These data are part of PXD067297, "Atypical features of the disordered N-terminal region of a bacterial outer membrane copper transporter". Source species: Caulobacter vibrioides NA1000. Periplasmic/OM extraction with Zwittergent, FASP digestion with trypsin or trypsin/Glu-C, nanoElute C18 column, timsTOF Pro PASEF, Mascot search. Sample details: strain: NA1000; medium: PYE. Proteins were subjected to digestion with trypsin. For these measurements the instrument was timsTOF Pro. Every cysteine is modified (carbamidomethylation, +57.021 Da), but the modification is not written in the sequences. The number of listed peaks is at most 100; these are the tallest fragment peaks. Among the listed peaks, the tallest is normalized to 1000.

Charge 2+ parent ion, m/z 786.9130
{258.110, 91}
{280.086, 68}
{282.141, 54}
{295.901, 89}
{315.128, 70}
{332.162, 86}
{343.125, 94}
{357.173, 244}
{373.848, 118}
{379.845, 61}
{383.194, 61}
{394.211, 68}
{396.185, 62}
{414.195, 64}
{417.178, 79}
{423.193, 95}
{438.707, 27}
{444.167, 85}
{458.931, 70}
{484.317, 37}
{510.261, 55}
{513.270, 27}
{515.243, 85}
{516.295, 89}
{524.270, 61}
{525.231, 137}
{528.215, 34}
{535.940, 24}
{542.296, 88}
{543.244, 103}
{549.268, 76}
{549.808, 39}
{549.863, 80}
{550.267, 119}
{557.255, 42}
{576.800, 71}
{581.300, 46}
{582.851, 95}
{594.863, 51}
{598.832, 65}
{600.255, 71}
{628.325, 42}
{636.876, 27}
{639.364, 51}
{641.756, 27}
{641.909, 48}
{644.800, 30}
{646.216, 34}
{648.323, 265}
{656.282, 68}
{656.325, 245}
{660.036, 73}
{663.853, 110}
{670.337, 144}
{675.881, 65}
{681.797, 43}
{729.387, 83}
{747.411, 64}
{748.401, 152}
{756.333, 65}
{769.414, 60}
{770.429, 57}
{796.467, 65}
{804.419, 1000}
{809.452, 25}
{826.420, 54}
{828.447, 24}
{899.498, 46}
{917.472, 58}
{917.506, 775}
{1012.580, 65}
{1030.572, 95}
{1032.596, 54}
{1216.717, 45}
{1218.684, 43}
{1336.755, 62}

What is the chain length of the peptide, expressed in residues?
17 residues in total.

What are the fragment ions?
549.268  y_7
648.323  y_8 +V
747.411  y_9 +V
804.419  y_10 +G
917.506  y_11 +L
1030.572  y_12 +I
357.173  b_3 +VEQ
414.195  b_4 +G
543.244  b_5 +E
656.325  b_6 +I
769.414  b_7 +L
826.420  b_8 +G
729.387  y_9-H2O
899.498  y_11-H2O
1012.580  y_12-H2O
663.853  y_15-H2O++
396.185  b_4-H2O
525.231  b_5-H2O
515.243  a_5
628.325  a_6
258.110  int EQ
315.128  int EQG

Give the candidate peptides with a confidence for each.
VEQGEILGVVGGSGSGK - 0.99

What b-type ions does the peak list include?
b3, b4, b5, b6, b7 and b8.

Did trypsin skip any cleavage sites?
Count: 0.

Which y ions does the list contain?
y7, y8, y9, y10, y11 and y12.

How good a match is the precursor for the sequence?
By calculation the m/z is 786.9150, which means an error of -2.6 ppm.